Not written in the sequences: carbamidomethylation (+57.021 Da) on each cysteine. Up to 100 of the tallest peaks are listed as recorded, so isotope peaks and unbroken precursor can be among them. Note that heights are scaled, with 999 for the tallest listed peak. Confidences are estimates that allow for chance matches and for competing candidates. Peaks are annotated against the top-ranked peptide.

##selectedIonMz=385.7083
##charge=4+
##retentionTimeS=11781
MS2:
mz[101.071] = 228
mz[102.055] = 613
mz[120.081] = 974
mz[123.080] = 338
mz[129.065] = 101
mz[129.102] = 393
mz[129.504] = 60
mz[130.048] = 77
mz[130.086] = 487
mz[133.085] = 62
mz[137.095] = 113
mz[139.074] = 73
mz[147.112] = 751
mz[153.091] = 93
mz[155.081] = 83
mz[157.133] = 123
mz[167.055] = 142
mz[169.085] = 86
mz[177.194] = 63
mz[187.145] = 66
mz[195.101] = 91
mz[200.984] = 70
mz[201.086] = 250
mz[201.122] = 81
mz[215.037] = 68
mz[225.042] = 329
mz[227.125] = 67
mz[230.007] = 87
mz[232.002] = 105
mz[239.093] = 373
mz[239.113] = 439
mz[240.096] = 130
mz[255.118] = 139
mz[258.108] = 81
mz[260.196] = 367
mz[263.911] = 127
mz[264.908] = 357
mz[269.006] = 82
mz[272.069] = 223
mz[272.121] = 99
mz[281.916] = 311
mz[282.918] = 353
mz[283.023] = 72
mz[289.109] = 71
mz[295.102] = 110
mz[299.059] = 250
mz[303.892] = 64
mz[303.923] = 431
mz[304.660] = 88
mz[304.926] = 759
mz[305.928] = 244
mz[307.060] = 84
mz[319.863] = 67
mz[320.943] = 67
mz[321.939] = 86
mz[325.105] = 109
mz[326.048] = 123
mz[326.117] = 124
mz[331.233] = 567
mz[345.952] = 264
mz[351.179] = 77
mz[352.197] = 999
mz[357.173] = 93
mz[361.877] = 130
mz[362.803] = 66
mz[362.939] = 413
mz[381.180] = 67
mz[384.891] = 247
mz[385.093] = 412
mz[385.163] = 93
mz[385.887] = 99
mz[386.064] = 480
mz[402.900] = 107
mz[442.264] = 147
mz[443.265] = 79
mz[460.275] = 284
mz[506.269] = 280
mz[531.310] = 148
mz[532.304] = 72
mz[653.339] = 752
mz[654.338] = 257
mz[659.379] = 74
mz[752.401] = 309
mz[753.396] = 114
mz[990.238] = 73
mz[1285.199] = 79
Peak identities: 147.112 = y1 +K; 260.196 = y2 +L; 331.233 = y3 +A; 460.275 = y4 +E; 531.310 = y5 +A; 239.113 = b2 +TH; 352.197 = b3 +L; 506.269 = b5 +PG; 653.339 = b6 +F; 752.401 = b7 +V; 129.102 = y1-H2O; 130.086 = y1-NH3; 442.264 = y4-H2O; 272.121 = internal-AEA; 357.173 = internal-VEQ; 101.071 = imm(Q); 102.055 = imm(E); 120.081 = imm(F); 443.265 = y4-H2O isotope; 654.338 = b6 isotope
Suggested sequence: THLPGFVEQAEALK
Est. probability: 0.99
Modifications: none | Molecular formula: C70H110N18O21 | Calculated mass: 1538.8093 Da | Precursor error: -3.4 ppm | Protein match: Peroxiredoxin-5, mitochondrial (PRDX5, P30044) | Species: Homo sapiens | Measured neutral mass: 1538.804 Da

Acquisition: Organism(s): Homo sapiens. Recorded for this sample: material: colorectal tissue, microdissected cells (FFPE); clinical group: normal mucosa. Cleavage enzyme: trypsin. Fragmentation = HCD.